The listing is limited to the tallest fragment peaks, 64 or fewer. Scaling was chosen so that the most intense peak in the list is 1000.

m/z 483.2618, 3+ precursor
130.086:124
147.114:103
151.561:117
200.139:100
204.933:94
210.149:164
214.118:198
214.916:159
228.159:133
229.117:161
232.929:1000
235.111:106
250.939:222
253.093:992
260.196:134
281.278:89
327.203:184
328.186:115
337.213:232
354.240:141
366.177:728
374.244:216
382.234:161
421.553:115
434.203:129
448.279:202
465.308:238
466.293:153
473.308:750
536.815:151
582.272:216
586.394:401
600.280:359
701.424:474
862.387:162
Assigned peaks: {"y1": 147.114, "y2": 260.196, "y3": 374.244, "y4": 473.308, "y5": 586.394, "y6": 701.424, "b2": 253.093, "b3": 366.177, "b5": 600.280, "b7": 862.387, "y1-NH3": 130.086, "b5-H2O": 582.272, "VN internal": 214.118, "DL internal": 229.117, "FS internal": 235.111, "LVN internal": 327.203, "DLV internal": 328.186}
ID: DHIFSFDLVNIK 90%
Molecular formula: C68H102N16O19
Calculated monoisotopic mass: 1446.7507 Da
Protein: Semaphorin-3A (SEMA3A, Q14563)
Location: 75-86
Neutral mass: 1446.764 Da
Order not shown by the fragments: D1-H2, F4-S5

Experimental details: Taxon: Homo sapiens. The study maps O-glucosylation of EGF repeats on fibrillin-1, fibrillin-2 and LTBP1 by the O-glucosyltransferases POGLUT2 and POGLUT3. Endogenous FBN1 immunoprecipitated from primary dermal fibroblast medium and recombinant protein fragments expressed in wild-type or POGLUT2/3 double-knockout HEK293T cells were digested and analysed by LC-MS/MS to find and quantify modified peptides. The protease here was trypsin. How were the spectra acquired? On Q Exactive, using HCD.